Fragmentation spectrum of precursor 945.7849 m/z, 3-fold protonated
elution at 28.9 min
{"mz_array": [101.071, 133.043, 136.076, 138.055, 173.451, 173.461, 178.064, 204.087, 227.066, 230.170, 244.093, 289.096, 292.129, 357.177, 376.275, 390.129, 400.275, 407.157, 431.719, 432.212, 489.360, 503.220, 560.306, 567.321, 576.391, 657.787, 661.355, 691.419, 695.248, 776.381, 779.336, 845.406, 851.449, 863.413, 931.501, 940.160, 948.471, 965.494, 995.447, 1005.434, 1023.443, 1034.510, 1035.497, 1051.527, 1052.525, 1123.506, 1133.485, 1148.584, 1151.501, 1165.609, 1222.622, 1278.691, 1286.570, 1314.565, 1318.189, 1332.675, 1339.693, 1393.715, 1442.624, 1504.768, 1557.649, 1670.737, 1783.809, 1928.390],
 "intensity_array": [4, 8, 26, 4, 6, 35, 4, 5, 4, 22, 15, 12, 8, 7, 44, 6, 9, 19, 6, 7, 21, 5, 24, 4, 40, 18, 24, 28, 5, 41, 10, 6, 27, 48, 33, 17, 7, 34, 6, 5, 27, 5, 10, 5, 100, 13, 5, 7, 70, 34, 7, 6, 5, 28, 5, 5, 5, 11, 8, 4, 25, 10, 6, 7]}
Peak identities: 376.275 y1 | 489.360 y2 | 576.391 y3 | 691.419 y4 | 851.449 y5 | 965.494 y6 | 1052.525 y7 | 1165.609 y8 | 1278.691 y9 | 1393.715 y10 | 400.275 b2 | 560.306 b3 | 661.355 b4 | 776.381 b5 | 863.413 b6 | 1023.443 b7 | 1151.501 b8 | 1314.565 b9 | 1442.624 b10 | 1557.649 b11 | 1670.737 b12 | 1783.809 b13 | 948.471 y6-NH3 | 1034.510 y7-H2O | 1035.497 y7-NH3 | 1148.584 y8-NH3 | 845.406 b6-H2O | 1005.434 b7-H2O | 1133.485 b8-H2O | 995.447 a7 | 1123.506 a8 | 1286.570 a9 | 244.093 int. QD | 289.096 int. C[Carbamidomethyl]Q | 292.129 int. QY | 357.177 int. QDL | 407.157 int. YQD | 101.071 immonium Q | 133.043 immonium C(cam) | 136.076 immonium Y | 230.170 tag ion
Peptide call: [TMT6plex]-GLC[Carbamidomethyl]TN[Deamidated]SC[Carbamidomethyl]QYQDLLSNC[Carbamidomethyl]DSLK[TMT6plex]
Est. probability: 0.99
Alternative assignments: none
Calculated monoisotopic mass: 2834.3291 Da
Precursor error: +1.3 ppm
Share of listed intensity explained: 81%
Bonds covered: 18 of 19
Protein match: Cysteine-rich secretory protein 2 (CRISP2, P16562)
Residues: 199-218
Neutral mass: 2834.333 Da
Stretches of unproven order: G1-L2

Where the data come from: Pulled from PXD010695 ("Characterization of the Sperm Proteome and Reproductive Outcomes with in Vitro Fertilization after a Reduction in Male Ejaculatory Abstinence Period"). Taxonomy: Homo sapiens. The sample: material: sperm from semen; clinical group: normal. Enzyme: trypsin. Instrument = Orbitrap Fusion; fragmentation = HCD.